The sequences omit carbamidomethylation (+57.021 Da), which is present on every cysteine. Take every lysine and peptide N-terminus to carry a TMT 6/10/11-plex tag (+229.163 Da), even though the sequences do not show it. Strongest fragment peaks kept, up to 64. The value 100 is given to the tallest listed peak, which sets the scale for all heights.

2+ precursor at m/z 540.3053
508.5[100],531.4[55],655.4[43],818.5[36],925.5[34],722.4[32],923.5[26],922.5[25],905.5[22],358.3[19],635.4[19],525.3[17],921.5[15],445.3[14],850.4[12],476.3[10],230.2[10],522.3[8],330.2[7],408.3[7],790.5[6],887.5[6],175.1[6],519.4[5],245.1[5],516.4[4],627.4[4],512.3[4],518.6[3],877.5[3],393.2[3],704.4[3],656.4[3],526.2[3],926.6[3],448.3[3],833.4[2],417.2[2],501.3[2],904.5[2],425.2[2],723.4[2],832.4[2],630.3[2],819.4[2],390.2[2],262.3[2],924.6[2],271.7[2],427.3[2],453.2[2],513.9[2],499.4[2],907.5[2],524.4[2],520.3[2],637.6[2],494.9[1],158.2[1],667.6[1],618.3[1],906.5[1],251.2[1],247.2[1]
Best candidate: QSPLYSR (98%)
Modifications: only the fixed ones; Chemical formula: C45[13C]4H79N12[15N]O14; Precursor mass error: -1.3 ppm; Share of listed intensity explained: 51%; Bonds covered: 5 of 6; Source protein: Xyloside xylosyltransferase 1 (XXYLT1, Q8NBI6); Organism: Homo sapiens; Precursor neutral mass: 1078.596 Da; Order taken from the database: P3-L4
Identified fragments:
175.1: y1+
245.1: y2-NH3+
330.2: a1+
358.3: b1+
408.3: y3-NH3+
417.2: a2+
425.2: y3+
445.3: b2+
525.3: b3-NH3+
526.2: b3-NH3+ isotope
531.4: prec-H2O++
627.4: a4+
635.4: y5+
655.4: b4+
656.4: b4+ isotope
704.4: y6-H2O+
722.4: y6+
723.4: y6+ isotope
790.5: a5+
818.5: b5+
819.4: b5+ isotope
887.5: b6-H2O+
905.5: b6+
906.5: b6+ isotope

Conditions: Organism: Homo sapiens. Sample details: fraction: 18. Digestion enzyme: trypsin. The spectra come from Orbitrap Fusion Lumos, and fragmentation was by CID. Fragments were measured at unit resolution, so match them within 0.5 m/z.